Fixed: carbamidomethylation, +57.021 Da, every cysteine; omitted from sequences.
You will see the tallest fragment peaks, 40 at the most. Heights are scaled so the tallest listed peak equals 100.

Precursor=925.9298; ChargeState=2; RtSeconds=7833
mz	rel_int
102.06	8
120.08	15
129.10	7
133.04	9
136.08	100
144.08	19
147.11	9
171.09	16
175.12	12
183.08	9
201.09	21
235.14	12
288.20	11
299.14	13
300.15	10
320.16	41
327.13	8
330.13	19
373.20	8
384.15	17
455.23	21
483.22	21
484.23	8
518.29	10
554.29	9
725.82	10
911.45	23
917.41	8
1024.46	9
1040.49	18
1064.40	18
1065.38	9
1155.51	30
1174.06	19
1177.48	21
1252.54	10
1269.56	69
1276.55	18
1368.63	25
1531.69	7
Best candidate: VGYYVNN[Deamidated]EYTETELR (prob. 98%)
Mods: deamidation on N7
Molecular formula: C82H119N19O30
Theoretical neutral mass: 1849.8370 Da
Precursor mass error: +4.3 ppm
Intensity explained: 63%
Protein's organism: Homo sapiens
Neutral mass: 1849.845 Da
Order not fixed by the main ion series: V1-Y3, Y9-E11, T12-E13
Peak labels:
- 175.12: y1 +R
- 288.20: y2 +L
- 518.29: y4 +TE
- 911.45: y7 +YTE
- 1040.49: y8 +E
- 1155.51: y9 +N[Deamidated]
- 1269.56: y10 +N
- 1368.63: y11 +V
- 1531.69: y12 +Y
- 320.16: b3 +VGY
- 483.22: b4 +Y
- 1252.54: y10-NH3
- 129.10: a2
- 455.23: a4
- 917.41: p-NH3(2+)
- 299.14: YY-CO internal
- 327.13: YY internal
- 384.15: GYY internal
- 102.06: imm. E
- 136.08: imm. Y

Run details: Organism of origin: Homo sapiens. Experimental condition: material: prostate tissue (FFPE); method: Super-SILAC spike-in, Q Exactive; extract: whole cell protein extract, FASP, SAX fractionated. The peptides result from digestion with trypsin. Which fragmentation method? HCD.